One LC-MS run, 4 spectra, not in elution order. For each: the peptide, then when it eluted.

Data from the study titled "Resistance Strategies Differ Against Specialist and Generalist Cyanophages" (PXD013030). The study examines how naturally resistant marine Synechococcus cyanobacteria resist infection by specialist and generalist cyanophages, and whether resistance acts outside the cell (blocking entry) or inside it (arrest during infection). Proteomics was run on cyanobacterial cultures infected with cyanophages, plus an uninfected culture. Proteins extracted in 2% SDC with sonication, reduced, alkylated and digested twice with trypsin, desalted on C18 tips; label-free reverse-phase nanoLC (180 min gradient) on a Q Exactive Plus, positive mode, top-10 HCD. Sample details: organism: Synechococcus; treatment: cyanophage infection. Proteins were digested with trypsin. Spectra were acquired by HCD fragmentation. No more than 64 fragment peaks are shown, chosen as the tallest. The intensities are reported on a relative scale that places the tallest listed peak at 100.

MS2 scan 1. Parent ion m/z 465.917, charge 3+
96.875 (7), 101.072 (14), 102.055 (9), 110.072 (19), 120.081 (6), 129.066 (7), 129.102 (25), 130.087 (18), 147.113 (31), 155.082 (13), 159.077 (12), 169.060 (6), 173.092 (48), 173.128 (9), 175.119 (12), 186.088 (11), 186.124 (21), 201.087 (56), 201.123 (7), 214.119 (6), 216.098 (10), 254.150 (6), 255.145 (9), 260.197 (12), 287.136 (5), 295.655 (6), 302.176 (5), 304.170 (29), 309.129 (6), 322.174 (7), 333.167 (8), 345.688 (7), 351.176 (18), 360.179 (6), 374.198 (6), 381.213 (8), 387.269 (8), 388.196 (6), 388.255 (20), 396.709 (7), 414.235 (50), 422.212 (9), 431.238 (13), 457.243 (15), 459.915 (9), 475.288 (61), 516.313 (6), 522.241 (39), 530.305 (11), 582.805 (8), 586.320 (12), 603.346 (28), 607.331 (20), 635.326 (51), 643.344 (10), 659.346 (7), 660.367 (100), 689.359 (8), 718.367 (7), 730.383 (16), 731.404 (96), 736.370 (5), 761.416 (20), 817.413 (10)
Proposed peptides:
1. NVHGGGLTGQSGAIK [99%]
Peak annotations: 147.113 y1+ | 260.197 y2+ | 388.255 y4+ | 475.288 y5+ | 603.346 y6+ | 302.176 y6++ | 660.367 y7+ | 761.416 y8+ | 381.213 y8++ | 214.119 b2+ | 351.176 b3+ | 522.241 b6+ | 635.326 b7+ | 736.370 b8+ | 129.102 y1-H2O+ | 130.087 y1-NH3+ | 586.320 y6-NH3+ | 643.344 y7-NH3+ | 322.174 y7-NH3++ | 582.805 y13-H2O++ | 333.167 b3-H2O+ | 718.367 b8-H2O+ | 360.179 b8-NH3++ | 388.196 b9-H2O++ | 186.124 a2+ | 607.331 a7+ | 459.915 p-H2O+++ | 129.066 int. GA | 159.077 int. TG | 186.088 int. GQ | 216.098 int. QS | 287.136 int. TGQ | 309.129 int. HGGG | 101.072 Imm-Q | 110.072 Imm-H
Elution time: 58.9 minutes

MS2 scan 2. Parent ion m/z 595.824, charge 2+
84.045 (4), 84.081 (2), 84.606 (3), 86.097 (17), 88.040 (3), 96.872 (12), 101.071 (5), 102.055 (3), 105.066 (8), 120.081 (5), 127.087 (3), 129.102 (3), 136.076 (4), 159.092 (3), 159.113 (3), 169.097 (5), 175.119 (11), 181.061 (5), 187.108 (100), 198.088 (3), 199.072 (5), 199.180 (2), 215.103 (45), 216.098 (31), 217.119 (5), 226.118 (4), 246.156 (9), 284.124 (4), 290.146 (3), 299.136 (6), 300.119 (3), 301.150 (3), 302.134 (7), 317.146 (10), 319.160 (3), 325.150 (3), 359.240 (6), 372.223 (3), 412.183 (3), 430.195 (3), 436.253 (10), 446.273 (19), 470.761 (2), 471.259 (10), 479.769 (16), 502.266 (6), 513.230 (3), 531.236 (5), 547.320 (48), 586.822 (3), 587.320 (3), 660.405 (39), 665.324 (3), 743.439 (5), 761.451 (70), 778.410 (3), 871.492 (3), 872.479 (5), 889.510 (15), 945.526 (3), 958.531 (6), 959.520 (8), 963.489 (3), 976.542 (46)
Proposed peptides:
1. DVSQTLTSLAR [99%]
Peak annotations: 175.119 y1+ | 246.156 y2+ | 359.240 y3+ | 446.273 y4+ | 547.320 y5+ | 660.405 y6+ | 761.451 y7+ | 889.510 y8+ | 976.542 y9+ | 215.103 b2+ | 302.134 b3+ | 430.195 b4+ | 531.236 b5+ | 743.439 y7-H2O+ | 372.223 y7-H2O++ | 871.492 y8-H2O+ | 872.479 y8-NH3+ | 436.253 y8-H2O++ | 958.531 y9-H2O+ | 959.520 y9-NH3+ | 479.769 y9-H2O++ | 284.124 b3-H2O+ | 412.183 b4-H2O+ | 513.230 b5-H2O+ | 88.040 a1+ | 187.108 a2+ | 586.822 p-H2O++ | 198.088 int. SQ-H2O | 216.098 int. SQ | 299.136 int. SQT-H2O | 317.146 int. SQT | 84.045 Imm-Q-NH3 | 86.097 Imm-L/I | 101.071 Imm-Q | 587.320 p-H2O++ isotope
Elution time: 148.6 minutes

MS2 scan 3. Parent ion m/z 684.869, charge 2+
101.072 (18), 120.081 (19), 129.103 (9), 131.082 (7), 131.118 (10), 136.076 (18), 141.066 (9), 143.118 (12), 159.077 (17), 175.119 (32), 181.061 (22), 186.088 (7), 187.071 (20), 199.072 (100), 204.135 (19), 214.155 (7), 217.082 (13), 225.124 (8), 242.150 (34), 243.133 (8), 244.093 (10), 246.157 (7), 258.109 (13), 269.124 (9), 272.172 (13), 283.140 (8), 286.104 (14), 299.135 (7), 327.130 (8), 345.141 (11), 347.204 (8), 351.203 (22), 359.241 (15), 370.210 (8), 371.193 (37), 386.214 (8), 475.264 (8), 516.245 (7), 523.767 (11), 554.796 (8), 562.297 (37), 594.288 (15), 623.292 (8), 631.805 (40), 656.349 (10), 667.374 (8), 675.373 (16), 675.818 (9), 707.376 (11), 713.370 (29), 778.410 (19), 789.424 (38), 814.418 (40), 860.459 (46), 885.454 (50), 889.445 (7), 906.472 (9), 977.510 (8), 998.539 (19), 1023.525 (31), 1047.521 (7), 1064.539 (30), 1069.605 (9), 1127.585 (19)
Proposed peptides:
1. LQQ[Deamidated]IATGGNVNPR [98%]
Peak annotations: 175.119 y1+ | 272.172 y2+ | 386.214 y3+ | 814.418 y8+ | 885.454 y9+ | 998.539 y10+ | 1127.585 y11+ | 242.150 b2+ | 371.193 b3+ | 225.124 b2-NH3+ | 214.155 a2+ | 101.072 Imm-Q
Elution time: 85.5 minutes

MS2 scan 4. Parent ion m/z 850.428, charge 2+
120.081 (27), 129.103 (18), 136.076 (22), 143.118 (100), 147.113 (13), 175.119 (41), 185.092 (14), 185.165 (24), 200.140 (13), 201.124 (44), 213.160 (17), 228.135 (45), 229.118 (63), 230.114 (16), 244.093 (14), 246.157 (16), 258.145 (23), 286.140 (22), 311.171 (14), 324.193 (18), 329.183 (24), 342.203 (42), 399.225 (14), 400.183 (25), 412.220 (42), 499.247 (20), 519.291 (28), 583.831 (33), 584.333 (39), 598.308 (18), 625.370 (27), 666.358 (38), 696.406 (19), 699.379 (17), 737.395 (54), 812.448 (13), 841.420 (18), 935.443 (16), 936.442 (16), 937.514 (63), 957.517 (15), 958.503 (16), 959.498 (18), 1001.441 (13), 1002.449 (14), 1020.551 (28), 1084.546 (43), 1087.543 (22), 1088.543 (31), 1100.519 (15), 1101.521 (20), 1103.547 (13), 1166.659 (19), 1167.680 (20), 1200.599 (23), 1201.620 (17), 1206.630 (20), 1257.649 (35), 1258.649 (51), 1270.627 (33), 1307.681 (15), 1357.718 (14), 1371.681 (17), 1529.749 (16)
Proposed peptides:
1. [Carbamidomethyl]-IGTTWM[Oxidation]SLAFSSVAR [85%]
Peak annotations: 175.119 y1+ | 246.157 y2+ | 519.291 y5+ | 666.358 y6+ | 737.395 y7+ | 937.514 y9+ | 1084.546 y10+ | 1270.627 y11+ | 1371.681 y12+ | 1529.749 y14+ | 228.135 b2+ | 329.183 b3+ | 1020.551 y10-CH4SO+ | 1206.630 y11-CH4SO+ | 1307.681 y12-CH4SO+ | 311.171 b3-H2O+ | 412.220 b4-H2O+ | 143.118 a1+ | 200.140 a2+ | 841.420 p-H2O++ | 258.145 int. SVA | 120.081 Imm-F
Elution time: 186.4 minutes